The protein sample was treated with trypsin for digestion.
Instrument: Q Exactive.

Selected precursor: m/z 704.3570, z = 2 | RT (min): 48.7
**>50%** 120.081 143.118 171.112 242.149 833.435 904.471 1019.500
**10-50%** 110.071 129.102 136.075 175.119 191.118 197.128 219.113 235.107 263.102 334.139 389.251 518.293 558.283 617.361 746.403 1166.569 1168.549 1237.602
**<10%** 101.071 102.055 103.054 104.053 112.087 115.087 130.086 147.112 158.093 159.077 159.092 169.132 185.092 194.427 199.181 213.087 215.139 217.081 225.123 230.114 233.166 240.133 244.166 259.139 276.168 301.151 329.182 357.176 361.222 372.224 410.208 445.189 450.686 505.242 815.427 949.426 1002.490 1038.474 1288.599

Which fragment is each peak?
102.06: imm E | 112.09: imm R-NH3 | 120.08: imm F | 143.12: a2 | 158.09: y1-NH3 | 159.08: internal-AS | 171.11: b2 | 175.12: y1 | 191.12: internal-AF-CO | 197.13: internal-LT-H2O | 215.14: internal-LT | 217.08: internal-SE | 219.11: internal-AF | 235.11: internal-FD-CO | 242.15: b3 | 259.14: y2-NH3 | 263.10: internal-FD | 276.17: y2 | 334.14: internal-AFD | 372.22: y3-NH3 | 389.25: y3 | 445.19: internal-SEVE | 518.29: y4 | 617.36: y5 | 746.40: y6 | 815.43: y7-H2O | 833.44: y7 | 904.47: y8 | 1019.50: y9 | 1166.57: y10 | 1237.60: y11

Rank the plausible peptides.
GLAFDASEVELTR [very strong]

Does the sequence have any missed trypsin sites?
No, none.